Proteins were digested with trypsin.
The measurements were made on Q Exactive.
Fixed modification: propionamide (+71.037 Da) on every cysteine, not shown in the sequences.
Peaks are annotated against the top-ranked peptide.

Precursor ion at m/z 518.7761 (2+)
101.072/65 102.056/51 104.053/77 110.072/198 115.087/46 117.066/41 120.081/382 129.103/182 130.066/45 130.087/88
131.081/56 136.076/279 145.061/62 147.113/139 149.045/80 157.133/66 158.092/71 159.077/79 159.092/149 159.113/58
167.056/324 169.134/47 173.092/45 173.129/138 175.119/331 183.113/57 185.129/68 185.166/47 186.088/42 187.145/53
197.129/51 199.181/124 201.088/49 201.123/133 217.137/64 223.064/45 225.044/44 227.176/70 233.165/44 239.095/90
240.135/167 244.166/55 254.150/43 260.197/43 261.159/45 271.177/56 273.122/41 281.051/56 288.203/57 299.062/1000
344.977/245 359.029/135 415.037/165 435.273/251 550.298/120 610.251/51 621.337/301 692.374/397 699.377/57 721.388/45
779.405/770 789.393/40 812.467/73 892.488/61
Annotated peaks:
mz,ion
175.119,y1
288.203,y2
435.273,y3
550.298,y4
621.337,y5
692.374,y6
779.405,y7
892.488,y8
145.061,b2
158.092,y1-NH3
271.177,y2-NH3
240.135,b3-H2O
117.066,a2
120.081,immonium F
Putative peptide: GSLSAADFLR (secure)
Precursor error: +2.6 ppm | Matched intensity: 37% | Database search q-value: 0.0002 | Neutral mass: 1035.538 Da